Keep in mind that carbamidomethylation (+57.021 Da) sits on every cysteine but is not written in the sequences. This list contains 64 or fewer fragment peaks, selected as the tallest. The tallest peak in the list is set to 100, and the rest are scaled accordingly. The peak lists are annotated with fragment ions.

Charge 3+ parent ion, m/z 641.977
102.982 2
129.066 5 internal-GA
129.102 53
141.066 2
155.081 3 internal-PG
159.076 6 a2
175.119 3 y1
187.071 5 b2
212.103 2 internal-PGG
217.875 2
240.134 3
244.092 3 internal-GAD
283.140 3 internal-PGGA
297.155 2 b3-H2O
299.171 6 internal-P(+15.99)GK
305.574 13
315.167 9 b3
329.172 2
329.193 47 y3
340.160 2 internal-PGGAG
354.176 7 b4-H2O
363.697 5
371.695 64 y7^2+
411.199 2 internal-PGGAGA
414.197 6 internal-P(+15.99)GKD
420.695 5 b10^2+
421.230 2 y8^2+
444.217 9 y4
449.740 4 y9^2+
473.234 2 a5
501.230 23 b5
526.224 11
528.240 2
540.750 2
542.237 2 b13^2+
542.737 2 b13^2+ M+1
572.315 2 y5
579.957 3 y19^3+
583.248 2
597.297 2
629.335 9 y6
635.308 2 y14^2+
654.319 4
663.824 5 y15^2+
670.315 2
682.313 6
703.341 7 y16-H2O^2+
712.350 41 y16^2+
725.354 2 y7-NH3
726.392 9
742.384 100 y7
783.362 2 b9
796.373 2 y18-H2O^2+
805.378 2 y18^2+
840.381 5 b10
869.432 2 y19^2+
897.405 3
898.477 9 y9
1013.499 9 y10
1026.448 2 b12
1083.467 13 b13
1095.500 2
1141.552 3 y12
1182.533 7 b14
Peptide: GEKGEPGGAGADGVP(+15.99)GKDGPR
ID confidence: fairly high, 90%
Calculated mass: 1922.9082 Da
Share of listed intensity explained: 78%
Bonds covered: 16 of 20
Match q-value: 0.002
Precursor neutral mass: 1922.909 Da

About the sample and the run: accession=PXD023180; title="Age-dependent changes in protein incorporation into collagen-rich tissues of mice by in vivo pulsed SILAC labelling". Organism of origin: Mus musculus. The sample: treatment: pulsed SILAC heavy lysine diet. The protease used was trypsin. Spectra were acquired by HCD fragmentation.